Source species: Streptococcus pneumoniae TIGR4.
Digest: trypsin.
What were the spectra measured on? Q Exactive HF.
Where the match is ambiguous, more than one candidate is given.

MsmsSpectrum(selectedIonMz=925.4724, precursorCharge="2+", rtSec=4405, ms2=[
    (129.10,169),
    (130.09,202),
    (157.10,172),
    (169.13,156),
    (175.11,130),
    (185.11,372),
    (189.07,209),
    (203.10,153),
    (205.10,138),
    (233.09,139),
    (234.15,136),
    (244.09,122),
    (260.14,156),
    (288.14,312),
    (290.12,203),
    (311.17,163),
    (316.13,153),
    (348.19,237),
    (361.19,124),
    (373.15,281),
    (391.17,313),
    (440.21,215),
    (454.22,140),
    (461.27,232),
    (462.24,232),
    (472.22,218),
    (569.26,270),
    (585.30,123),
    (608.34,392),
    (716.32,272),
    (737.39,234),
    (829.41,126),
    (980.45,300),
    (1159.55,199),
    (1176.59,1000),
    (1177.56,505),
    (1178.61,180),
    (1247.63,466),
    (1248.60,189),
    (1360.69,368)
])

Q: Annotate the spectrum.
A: 234.15 (y2) | 348.19 (y3) | 461.27 (y4) | 608.34 (y5) | 737.39 (y6) | 980.45 (y8) | 1176.59 (y10) | 1247.63 (y11) | 1360.69 (y12) | 203.10 (b2) | 391.17 (b4) | 129.10 (y1-18) | 130.09 (y1-17) | 1159.55 (y10-17) | 316.13 (b3-18) | 373.15 (b4-18) | 472.22 (b5-18) | 585.30 (b6-18) | 175.11 (a2) | 157.10 (int(GV)) | 189.07 (int(MG)) | 205.10 (int(TM-28)) | 233.09 (int(TM)) | 244.09 (int(NE)) | 288.14 (int(MGV)) | 290.12 (int(TMG)) | 311.17 (int(PVN)) | 440.21 (int(PVNE)) | 462.24 (int(FLNS)) | 569.26 (int(PVNEE))

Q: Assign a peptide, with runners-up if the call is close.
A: TTMGVLAPVNEEFLNSK
Certainty: 0.99

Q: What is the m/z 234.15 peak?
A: Ion y2 is the peak at m/z 234.15: the last 2 residues (SK), charge 1+.

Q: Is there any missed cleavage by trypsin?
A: None were missed.